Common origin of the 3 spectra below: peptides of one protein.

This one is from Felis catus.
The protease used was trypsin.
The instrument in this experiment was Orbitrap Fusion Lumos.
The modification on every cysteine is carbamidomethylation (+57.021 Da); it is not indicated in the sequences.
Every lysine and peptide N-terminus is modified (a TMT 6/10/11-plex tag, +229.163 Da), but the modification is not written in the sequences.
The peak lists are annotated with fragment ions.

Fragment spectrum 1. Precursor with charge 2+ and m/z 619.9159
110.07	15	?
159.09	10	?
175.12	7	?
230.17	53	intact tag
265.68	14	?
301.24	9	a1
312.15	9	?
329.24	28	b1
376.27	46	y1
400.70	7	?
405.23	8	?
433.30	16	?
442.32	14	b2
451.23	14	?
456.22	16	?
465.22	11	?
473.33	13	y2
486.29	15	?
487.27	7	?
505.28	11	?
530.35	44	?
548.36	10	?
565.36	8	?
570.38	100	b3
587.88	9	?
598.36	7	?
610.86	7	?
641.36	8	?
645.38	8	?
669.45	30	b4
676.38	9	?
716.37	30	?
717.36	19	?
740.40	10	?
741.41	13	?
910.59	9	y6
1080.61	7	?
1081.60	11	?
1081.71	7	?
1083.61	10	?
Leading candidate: VIQVPPK (prob. 0.99)

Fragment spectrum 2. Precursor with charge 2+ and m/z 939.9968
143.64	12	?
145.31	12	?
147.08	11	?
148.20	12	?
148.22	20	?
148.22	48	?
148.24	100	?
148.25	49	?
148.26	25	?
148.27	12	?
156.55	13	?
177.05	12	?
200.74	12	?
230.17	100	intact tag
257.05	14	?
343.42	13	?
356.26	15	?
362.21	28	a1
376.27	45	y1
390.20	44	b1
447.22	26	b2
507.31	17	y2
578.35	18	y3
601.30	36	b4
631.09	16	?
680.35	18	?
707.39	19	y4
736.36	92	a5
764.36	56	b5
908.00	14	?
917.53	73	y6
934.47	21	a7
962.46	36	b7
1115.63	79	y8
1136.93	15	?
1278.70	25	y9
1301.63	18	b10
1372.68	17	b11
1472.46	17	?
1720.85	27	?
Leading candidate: CGPGYPTPLEAMK (prob. 0.99)

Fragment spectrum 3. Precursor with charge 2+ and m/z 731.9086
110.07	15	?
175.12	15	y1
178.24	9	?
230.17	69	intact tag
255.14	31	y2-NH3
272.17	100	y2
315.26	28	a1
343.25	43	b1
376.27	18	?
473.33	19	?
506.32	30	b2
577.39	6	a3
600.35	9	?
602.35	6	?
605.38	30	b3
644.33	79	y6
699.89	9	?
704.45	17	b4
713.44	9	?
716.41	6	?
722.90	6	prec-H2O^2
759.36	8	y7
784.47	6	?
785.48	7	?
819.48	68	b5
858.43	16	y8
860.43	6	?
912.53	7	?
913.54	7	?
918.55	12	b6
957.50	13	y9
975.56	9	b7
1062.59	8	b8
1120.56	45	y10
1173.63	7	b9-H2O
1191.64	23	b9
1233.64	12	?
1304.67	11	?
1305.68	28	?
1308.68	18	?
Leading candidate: IYVVDVGSEPR (prob. 0.99)
Apparently also in the isolation window: EIGAIAQVHAENGDLIAEGAKK, 4+, precursor 731.17. Ions: y1 376.27, b4 600.35, b5 713.44, b6 784.47, b7 912.53

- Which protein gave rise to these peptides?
  Methanethiol oxidase (SELENBP1, A0ABI7Z859).

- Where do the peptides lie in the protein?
  CGPGYPTPLEAMK (17-29), IYVVDVGSEPR (113-123), VIQVPPK (299-305).

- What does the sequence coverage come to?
  Residue count: 31 covered of 481 total (6%).